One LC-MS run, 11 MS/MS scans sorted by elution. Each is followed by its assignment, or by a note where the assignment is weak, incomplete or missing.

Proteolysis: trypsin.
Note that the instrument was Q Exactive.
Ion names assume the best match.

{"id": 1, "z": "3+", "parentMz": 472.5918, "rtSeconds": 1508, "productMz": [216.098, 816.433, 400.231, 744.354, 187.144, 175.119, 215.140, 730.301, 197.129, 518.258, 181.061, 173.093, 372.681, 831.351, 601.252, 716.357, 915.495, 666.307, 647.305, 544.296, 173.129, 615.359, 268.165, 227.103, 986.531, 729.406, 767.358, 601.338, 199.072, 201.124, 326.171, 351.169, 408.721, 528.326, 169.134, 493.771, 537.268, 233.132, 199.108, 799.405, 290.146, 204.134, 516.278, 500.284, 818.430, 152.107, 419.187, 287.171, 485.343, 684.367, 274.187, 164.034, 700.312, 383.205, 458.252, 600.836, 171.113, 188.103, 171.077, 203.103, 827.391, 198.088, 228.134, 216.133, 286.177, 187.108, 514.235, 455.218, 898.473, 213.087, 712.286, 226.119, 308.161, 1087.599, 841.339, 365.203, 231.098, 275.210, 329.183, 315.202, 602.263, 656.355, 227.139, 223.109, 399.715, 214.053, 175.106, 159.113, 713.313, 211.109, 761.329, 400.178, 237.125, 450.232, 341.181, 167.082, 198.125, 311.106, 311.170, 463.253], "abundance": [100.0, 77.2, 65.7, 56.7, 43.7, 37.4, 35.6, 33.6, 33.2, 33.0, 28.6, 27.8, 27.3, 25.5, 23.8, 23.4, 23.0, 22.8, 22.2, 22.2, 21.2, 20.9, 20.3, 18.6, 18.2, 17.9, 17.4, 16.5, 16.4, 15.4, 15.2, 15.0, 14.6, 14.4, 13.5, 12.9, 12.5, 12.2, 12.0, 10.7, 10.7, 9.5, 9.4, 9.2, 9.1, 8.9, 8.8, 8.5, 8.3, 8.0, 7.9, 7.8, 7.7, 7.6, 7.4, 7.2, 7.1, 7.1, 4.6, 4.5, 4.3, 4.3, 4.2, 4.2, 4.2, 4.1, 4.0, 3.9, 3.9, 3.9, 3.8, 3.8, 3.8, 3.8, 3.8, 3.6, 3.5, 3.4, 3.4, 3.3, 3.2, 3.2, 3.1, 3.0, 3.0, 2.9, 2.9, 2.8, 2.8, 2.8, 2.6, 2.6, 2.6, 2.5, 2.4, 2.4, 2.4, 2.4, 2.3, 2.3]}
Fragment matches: nothing assigned
Best candidate: no reliable match

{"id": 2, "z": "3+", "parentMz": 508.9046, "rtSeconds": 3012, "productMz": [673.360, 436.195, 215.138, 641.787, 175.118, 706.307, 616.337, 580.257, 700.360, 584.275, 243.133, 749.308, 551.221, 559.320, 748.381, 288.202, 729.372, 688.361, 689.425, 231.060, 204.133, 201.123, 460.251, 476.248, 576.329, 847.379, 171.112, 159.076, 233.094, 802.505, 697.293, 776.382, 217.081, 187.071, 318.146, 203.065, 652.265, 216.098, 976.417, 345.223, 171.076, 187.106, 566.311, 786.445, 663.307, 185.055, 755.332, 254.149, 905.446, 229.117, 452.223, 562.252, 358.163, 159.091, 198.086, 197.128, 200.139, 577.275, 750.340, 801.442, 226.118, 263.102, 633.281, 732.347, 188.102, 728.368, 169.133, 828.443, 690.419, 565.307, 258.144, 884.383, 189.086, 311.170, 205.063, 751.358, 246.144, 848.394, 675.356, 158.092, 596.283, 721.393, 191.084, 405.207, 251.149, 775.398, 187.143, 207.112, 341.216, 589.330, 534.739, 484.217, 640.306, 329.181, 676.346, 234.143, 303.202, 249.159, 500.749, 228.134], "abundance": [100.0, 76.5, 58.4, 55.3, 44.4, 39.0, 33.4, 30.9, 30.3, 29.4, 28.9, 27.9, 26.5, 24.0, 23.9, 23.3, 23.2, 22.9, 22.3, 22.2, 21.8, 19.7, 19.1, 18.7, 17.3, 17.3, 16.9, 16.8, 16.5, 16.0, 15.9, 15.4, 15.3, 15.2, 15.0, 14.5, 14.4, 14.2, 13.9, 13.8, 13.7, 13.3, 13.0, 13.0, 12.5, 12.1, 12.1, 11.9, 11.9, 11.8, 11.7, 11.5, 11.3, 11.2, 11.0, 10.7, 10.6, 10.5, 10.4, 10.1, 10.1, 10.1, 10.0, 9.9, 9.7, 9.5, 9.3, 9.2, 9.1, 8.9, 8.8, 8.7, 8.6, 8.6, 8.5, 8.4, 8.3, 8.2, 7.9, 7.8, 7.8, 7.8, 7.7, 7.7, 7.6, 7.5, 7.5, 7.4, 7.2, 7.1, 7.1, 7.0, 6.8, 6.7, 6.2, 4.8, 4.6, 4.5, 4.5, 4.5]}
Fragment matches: nothing assigned
Best candidate: no reliable match

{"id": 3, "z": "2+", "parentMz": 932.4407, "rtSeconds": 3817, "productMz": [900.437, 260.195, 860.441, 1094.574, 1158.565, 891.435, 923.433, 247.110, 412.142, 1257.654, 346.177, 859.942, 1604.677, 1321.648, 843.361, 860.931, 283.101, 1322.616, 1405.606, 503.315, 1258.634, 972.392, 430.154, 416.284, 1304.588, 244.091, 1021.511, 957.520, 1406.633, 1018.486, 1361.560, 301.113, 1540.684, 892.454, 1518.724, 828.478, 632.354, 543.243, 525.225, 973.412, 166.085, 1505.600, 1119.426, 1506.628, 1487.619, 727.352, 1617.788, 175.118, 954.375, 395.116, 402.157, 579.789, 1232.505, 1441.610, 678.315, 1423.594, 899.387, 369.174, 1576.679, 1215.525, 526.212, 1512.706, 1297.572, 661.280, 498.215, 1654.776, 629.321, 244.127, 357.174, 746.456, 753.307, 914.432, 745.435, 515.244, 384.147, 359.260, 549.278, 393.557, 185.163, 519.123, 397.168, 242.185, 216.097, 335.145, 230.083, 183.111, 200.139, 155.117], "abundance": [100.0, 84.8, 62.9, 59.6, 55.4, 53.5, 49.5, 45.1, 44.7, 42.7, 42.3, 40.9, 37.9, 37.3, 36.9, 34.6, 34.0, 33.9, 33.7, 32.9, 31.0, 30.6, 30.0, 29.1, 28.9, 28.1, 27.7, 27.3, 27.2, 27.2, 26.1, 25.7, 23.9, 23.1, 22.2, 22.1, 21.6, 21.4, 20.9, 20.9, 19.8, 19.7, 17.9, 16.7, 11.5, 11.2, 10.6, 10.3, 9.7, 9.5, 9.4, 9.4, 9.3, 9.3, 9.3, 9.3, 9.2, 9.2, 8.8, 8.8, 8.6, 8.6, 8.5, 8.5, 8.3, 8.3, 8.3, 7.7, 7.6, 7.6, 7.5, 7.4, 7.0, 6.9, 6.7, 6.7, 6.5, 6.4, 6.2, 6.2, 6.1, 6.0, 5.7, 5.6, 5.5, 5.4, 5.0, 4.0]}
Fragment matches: nothing assigned
Best candidate: no peptide assigned

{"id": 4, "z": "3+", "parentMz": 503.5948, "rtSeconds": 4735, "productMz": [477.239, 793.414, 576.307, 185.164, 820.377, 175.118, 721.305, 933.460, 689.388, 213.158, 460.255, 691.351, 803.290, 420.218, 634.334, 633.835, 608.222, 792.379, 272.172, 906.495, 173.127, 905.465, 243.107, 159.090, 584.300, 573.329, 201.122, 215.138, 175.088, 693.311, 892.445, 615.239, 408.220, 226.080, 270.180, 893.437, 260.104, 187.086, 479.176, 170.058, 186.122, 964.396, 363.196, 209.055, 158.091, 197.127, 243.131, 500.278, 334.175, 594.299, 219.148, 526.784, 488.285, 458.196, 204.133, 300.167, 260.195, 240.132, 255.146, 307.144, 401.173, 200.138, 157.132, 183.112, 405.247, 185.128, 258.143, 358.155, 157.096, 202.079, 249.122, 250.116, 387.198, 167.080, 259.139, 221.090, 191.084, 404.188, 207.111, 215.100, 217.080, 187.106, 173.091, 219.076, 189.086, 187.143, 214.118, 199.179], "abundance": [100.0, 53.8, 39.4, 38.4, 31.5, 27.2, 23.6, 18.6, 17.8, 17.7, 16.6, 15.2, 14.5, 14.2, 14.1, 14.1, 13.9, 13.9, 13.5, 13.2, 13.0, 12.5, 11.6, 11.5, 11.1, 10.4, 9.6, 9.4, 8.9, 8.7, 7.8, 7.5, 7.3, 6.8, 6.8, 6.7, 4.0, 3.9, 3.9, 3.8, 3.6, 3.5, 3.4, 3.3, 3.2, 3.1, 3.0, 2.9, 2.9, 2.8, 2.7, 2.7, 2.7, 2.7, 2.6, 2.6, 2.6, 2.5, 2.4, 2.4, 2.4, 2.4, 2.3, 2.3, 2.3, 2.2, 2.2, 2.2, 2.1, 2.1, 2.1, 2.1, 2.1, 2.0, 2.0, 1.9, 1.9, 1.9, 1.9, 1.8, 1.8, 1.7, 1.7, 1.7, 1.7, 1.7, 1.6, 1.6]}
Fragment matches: y(1) at 175.118, y(3) at 363.196, y(4) at 420.218, y(5) at 477.239, y(6) at 576.307, y(7) at 689.388, y(10)++ at 526.784, y(11)++ at 584.300, y(12)++ at 633.835, b(2) at 243.107, b(5) at 608.222, b(6) at 721.305, b(7) at 820.377, b(8) at 933.460, y(1)-NH3 at 158.091, y(2)-NH3 at 259.139, b(2)-NH3 at 226.080, a(6) at 693.311, a(7) at 792.379, a(8) at 905.465, int. VG at 157.096, int. LV-CO at 185.164, int. VD-CO at 187.106, int. ST at 189.086, int. GGS at 202.079, int. LV at 213.158, int. VGG at 214.118, int. VD at 215.100, int. LVG at 270.180, y(12)++ iso1 at 634.334
Best candidate: NQVDELVLVGGSTR with a sodium ion in place of a proton (+21.982 Da) (unlocalised) (90%)

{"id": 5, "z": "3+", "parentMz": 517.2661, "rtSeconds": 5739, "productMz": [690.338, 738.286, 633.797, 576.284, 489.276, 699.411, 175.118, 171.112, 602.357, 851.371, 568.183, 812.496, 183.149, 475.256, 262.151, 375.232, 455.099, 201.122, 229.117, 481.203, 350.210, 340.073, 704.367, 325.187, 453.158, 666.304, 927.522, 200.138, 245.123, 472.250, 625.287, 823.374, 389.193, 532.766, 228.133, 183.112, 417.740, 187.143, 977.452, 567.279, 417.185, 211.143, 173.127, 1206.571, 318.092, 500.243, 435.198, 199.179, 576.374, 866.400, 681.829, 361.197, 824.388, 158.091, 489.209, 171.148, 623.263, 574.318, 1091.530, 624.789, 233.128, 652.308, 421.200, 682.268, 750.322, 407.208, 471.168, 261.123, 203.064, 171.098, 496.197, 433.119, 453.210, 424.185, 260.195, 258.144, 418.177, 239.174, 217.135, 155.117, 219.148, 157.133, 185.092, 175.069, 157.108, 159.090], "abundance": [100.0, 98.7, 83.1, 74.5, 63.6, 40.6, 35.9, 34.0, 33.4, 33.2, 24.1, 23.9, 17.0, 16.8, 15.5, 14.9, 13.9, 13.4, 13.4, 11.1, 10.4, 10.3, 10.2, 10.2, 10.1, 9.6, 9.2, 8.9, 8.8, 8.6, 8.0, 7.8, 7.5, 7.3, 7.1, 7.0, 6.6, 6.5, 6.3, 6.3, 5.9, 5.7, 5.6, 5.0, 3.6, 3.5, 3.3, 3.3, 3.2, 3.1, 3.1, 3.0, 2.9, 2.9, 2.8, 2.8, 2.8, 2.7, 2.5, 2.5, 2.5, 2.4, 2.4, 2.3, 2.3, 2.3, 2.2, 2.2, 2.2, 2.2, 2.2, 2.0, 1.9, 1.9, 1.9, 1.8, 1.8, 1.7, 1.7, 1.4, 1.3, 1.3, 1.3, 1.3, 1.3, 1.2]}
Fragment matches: y(1) at 175.118, y(2) at 262.151, y(3) at 375.232, y(4) at 489.276, y(5) at 602.357, y(6) at 699.411, y(6)++ at 350.210, y(7) at 812.496, y(8) at 927.522, y(12)++ at 690.338, b(2) at 171.112, b(6) at 623.263, b(7) at 738.286, b(8) at 851.371, y(1)-H2O at 157.108, y(1)-NH3 at 158.091, y(2)-NH3 at 245.123, y(4)-NH3 at 472.250, y(12)-NH3++ at 681.829, a(8) at 823.374, int. IS-CO at 173.127, int. IS-H2O at 183.112, int. LP-CO at 183.149, int. LN-CO at 200.138, int. IS at 201.122, int. LP at 211.143, int. LN at 228.133, int. DL at 229.117, int. PLN at 325.187, int. VD[Cation:Na]SE at 453.158
Best candidate: GIVDSEDLPLNISR with a sodium ion in place of a proton (+21.982 Da) (unlocalised) (90%)

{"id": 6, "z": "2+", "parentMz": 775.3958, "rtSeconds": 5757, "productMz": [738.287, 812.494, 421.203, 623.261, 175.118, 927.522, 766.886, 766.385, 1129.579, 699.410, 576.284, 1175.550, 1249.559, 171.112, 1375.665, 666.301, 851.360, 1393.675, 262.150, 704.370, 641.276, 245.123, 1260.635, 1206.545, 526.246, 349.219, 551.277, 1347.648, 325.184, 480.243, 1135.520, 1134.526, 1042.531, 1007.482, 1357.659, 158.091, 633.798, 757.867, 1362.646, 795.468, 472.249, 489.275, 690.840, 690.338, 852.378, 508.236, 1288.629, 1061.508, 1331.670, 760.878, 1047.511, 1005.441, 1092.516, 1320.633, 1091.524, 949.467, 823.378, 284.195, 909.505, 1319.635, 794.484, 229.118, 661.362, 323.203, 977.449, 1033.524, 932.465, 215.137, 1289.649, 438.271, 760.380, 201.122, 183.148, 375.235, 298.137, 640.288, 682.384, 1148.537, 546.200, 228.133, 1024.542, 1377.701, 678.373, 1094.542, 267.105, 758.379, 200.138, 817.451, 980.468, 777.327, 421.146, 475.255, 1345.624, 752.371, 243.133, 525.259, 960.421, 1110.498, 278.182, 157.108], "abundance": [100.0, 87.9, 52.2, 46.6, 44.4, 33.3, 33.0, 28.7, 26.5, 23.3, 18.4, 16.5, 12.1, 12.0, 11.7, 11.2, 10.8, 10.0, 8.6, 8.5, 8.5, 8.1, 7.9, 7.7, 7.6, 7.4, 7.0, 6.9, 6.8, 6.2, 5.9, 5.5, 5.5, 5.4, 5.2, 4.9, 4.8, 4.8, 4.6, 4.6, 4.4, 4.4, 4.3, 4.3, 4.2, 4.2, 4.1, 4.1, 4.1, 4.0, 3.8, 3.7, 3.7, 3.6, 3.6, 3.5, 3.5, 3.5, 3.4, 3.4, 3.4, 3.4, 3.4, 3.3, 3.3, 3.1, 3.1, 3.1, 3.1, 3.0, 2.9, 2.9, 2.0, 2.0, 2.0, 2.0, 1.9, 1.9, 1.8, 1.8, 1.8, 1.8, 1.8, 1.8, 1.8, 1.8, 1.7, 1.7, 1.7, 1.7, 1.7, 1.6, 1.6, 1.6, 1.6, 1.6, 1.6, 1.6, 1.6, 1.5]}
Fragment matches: y(1) at 175.118, y(2) at 262.150, y(3) at 375.235, y(4) at 489.275, y(6) at 699.410, y(7) at 812.494, y(8) at 927.522, y(12)++ at 690.338, b(2) at 171.112, b(6) at 623.261, b(7) at 738.287, b(10) at 1061.508, b(11) at 1175.550, b(12) at 1288.629, b(13) at 1375.665, y(1)-H2O at 157.108, y(1)-NH3 at 158.091, y(2)-NH3 at 245.123, y(4)-NH3 at 472.249, y(6)-NH3 at 682.384, y(7)-H2O at 794.484, y(7)-NH3 at 795.468, y(8)-H2O at 909.505, y(12)-NH3 at 1362.646, b(13)-H2O at 1357.659, a(12) at 1260.635, precursor-H2O++ at 766.385, int. LN-CO at 200.138, int. IS at 201.122, int. LN at 228.133, int. DL at 229.118, int. PLN at 325.184, int. LPLN at 438.271, y(12)++ iso1 at 690.840, precursor-H2O++ iso1 at 766.886
Best candidate: GIVDSEDLPLNISR with a sodium ion in place of a proton (+21.982 Da) (unlocalised) (90%)

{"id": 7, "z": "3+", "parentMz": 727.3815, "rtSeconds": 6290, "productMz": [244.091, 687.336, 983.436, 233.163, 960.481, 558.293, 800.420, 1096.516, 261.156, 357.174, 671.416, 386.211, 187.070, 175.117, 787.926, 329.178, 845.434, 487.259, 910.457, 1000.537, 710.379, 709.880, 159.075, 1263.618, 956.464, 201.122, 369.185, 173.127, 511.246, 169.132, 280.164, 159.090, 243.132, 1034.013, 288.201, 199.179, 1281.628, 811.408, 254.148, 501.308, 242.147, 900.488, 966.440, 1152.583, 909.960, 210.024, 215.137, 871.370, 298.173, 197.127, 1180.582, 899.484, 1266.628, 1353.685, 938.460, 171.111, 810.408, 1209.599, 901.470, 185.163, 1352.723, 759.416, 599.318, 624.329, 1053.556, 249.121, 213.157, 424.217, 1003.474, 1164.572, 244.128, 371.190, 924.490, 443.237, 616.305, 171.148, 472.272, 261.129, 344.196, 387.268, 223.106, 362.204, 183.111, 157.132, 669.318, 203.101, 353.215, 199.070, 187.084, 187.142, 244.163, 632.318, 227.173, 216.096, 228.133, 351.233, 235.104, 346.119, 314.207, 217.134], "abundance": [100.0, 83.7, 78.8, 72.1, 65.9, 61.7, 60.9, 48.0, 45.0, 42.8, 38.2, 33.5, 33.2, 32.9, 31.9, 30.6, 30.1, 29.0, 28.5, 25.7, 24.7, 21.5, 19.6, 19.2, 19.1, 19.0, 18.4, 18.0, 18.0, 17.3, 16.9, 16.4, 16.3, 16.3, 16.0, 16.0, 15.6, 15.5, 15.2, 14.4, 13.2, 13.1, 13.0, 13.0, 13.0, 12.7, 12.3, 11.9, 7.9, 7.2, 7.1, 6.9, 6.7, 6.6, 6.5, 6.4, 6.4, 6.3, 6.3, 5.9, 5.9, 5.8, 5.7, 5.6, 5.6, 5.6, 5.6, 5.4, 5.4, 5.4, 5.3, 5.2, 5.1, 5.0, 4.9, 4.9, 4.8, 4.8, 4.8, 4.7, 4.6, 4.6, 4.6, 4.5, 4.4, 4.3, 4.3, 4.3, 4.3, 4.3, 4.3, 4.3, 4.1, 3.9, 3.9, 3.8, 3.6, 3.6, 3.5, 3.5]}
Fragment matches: nothing assigned
Best candidate: no confident match

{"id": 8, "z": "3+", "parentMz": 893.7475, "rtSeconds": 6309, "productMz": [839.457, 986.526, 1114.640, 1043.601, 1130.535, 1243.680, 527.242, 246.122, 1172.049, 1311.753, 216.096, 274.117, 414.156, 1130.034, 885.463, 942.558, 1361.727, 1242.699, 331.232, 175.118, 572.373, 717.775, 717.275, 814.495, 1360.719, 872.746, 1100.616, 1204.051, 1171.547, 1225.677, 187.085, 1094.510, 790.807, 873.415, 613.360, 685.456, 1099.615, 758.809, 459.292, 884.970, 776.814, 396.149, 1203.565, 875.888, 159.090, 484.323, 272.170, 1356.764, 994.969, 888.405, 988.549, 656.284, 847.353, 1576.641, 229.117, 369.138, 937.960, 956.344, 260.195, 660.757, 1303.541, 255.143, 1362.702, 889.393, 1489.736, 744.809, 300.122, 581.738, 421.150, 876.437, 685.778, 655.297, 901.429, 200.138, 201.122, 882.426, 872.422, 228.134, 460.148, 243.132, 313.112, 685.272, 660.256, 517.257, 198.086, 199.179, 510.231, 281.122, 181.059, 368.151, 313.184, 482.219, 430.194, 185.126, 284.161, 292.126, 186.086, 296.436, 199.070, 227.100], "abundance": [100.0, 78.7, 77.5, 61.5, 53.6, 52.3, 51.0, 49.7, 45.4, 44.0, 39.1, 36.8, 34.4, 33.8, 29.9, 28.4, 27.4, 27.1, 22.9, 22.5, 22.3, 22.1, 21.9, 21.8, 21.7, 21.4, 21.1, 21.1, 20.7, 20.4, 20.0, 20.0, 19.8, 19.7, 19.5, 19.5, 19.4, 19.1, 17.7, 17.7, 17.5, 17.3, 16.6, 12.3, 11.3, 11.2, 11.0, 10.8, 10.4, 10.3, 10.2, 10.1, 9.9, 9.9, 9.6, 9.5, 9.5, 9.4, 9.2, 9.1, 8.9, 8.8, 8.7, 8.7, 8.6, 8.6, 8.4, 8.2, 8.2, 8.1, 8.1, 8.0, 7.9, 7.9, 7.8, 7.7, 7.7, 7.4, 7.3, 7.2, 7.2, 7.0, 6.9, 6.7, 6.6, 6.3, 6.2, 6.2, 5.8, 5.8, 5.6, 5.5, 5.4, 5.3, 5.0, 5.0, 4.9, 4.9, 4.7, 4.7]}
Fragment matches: y(1) at 175.118, y(2) at 272.170, y(4) at 484.323, y(5) at 613.360, y(7) at 839.457, y(8) at 986.526, y(9) at 1099.615, y(11) at 1360.719, y(12) at 1489.736, y(16)++ at 994.969, y(18)++ at 1094.510, y(19)++ at 1130.034, y(20)++ at 1203.565, b(2) at 274.117, b(3) at 421.150, b(8) at 956.344, b(11)++ at 660.256, b(12)++ at 717.275, b(13)++ at 790.807, b(14)++ at 847.353, y(2)-NH3 at 255.143, a(2) at 246.122, immonium W at 159.090, b(11)++ iso1 at 660.757, b(12)++ iso1 at 717.775, y(9) iso1 at 1100.616, y(19)++ iso1 at 1130.535, y(11) iso1 at 1361.727
Best candidate: SWM[Oxidation]AAQDQPHENFIFPEEVLPR plus a sodium ion in place of a proton (+21.982 Da), site not determined (90%)

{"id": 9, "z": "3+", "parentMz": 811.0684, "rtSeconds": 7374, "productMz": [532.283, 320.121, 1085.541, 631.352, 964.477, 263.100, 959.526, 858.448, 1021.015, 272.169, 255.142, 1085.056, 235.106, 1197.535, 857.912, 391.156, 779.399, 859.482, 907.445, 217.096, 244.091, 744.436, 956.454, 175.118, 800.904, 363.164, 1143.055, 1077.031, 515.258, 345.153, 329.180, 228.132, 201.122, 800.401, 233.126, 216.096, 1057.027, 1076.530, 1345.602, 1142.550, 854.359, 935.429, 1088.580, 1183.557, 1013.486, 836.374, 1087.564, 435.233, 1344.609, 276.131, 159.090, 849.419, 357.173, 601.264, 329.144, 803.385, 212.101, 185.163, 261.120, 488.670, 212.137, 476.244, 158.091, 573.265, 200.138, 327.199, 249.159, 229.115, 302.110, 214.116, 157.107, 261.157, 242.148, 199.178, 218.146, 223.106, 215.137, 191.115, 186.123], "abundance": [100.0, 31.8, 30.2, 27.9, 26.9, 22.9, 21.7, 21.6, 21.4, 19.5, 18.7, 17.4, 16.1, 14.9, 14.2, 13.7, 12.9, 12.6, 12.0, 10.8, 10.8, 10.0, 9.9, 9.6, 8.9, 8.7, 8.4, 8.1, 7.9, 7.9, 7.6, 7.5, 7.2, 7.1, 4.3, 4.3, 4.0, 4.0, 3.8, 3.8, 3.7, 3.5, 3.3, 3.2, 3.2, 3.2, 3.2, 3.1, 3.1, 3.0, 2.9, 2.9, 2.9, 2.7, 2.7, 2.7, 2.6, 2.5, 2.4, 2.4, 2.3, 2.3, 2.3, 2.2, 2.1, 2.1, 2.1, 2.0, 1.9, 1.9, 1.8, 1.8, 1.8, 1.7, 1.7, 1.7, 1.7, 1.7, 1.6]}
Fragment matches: y(1) at 175.118, y(2) at 272.169, y(3) at 435.233, y(4) at 532.283, y(5) at 631.352, y(6) at 744.436, y(8) at 959.526, y(9) at 1087.564, y(13)++ at 800.401, y(14)++ at 857.912, y(15)++ at 907.445, y(16)++ at 964.477, y(17)++ at 1021.015, y(19)++ at 1085.056, y(20)++ at 1142.550, b(2) at 263.100, b(3) at 320.121, b(4) at 391.156, b(11) at 1197.535, b(12) at 1344.609, y(1)-H2O at 157.107, y(1)-NH3 at 158.091, y(2)-NH3 at 255.142, y(4)-NH3 at 515.258, y(14)-NH3++ at 849.419, y(19)-NH3++ at 1076.530, b(3)-H2O at 302.110, b(6)-NH3 at 601.264, a(2) at 235.106, a(4) at 363.164, int. NV-CO at 186.123, int. LN-CO at 200.138, int. DI-CO at 201.122, int. NV at 214.116, int. IT at 215.137, int. TN at 216.096, int. LN at 228.132, int. DI at 229.115, int. PY-CO at 233.126, int. GAL at 242.148, int. DGA at 244.091, int. PY at 261.120, int. FQ at 276.131, int. LNV at 327.199, int. NVD at 329.144, int. TNL at 329.180, int. DGAL at 357.173, y(13)++ iso1 at 800.904, y(19)-NH3++ iso1 at 1077.031, y(20)++ iso1 at 1143.055, b(12) iso1 at 1345.602
Best candidate: FDGALNVDITEFQTNLVPYPR with a sodium ion in place of a proton (+21.982 Da); the site is not settled (45%) / FDGALNVDLTEFQTNLVPYPR, carrying a sodium ion in place of a proton (+21.982 Da) at an undetermined site (45%)

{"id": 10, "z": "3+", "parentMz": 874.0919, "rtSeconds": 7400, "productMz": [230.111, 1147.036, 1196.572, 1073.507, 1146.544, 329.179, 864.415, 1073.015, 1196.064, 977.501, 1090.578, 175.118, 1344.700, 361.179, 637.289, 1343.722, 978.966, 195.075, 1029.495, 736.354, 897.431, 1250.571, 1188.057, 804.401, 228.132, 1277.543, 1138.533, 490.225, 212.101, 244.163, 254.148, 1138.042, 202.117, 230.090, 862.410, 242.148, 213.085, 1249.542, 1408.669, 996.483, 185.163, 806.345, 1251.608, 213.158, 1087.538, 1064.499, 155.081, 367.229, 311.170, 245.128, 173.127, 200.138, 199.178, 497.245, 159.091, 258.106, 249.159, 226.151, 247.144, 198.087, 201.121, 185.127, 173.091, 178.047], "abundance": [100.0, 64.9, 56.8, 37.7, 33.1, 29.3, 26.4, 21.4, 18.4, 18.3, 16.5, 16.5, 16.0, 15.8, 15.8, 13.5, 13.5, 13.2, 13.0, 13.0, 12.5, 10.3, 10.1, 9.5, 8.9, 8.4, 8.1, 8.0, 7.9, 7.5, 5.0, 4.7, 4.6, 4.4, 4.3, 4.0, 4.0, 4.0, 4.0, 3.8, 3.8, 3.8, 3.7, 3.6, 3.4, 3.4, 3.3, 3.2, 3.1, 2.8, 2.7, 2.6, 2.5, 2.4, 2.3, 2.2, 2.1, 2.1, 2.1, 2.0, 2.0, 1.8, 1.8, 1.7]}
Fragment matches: y(1) at 175.118, y(3) at 361.179, y(4) at 490.225, y(5) at 637.289, y(6) at 736.354, y(7) at 864.415, y(8) at 977.501, y(9) at 1090.578, y(12) at 1343.722, y(16)++ at 897.431, y(17)++ at 978.966, y(18)++ at 1029.495, y(19)++ at 1073.015, y(20)++ at 1146.544, y(21)++ at 1196.064, b(2) at 230.111, b(3) at 329.179, b(11) at 1277.543, y(19)-NH3++ at 1064.499, y(20)-NH3++ at 1138.042, y(22)-NH3++ at 1251.608, b(2)-H2O at 212.101, b(2)-NH3 at 213.085, b(3)-H2O at 311.170, a(2) at 202.117, a(11) at 1249.542, int. PG at 155.081, int. VL-CO at 185.163, int. QV-CO at 200.138, int. VL at 213.158, int. QV at 228.132, int. IQ at 242.148, int. VF at 247.144, int. PGV at 254.148, int. PGVL at 367.229, y(19)++ iso1 at 1073.507, y(20)++ iso1 at 1147.036
Best candidate: TQVFSTYADNQPGVLIQVFEGER with a sodium ion in place of a proton (+21.982 Da) (unlocalised) (90%)

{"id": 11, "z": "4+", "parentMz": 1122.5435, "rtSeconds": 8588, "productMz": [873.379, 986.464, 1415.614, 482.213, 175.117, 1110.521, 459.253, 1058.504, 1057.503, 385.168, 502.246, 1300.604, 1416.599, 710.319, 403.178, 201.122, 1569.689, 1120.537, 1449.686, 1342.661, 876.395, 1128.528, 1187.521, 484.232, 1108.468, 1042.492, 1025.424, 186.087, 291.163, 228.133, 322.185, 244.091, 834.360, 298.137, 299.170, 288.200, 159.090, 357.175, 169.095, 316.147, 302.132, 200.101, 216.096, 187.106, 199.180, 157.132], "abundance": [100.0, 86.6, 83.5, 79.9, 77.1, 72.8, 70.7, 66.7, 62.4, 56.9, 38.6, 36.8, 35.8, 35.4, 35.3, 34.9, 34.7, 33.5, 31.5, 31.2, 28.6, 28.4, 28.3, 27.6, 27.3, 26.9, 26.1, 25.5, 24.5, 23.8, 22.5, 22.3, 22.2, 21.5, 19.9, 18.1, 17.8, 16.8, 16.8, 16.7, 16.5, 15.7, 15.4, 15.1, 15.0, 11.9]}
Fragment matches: y(1) at 175.117, y(2) at 322.185, y(3) at 482.213, y(5) at 710.319, y(6) at 873.379, y(7) at 986.464, y(8) at 1057.503, y(11) at 1415.614, b(2) at 187.106, b(3) at 302.132, b(4) at 403.178, b(5) at 502.246, b(2)-H2O at 169.095, b(4)-H2O at 385.168, b(5)-H2O at 484.232, int. NA at 186.087, int. TV at 201.122, int. EN-CO at 216.096, int. EN at 244.091, int. DTV-H2O at 298.137, int. DTV at 316.147, y(8) iso1 at 1058.504
Best candidate: VSDTVVEPYNATLSVHQLVENADEVM[Oxidation]VLDNEALYDIC[Carbamidomethyl]FR at M+3 (75%) / something unlisted (25%)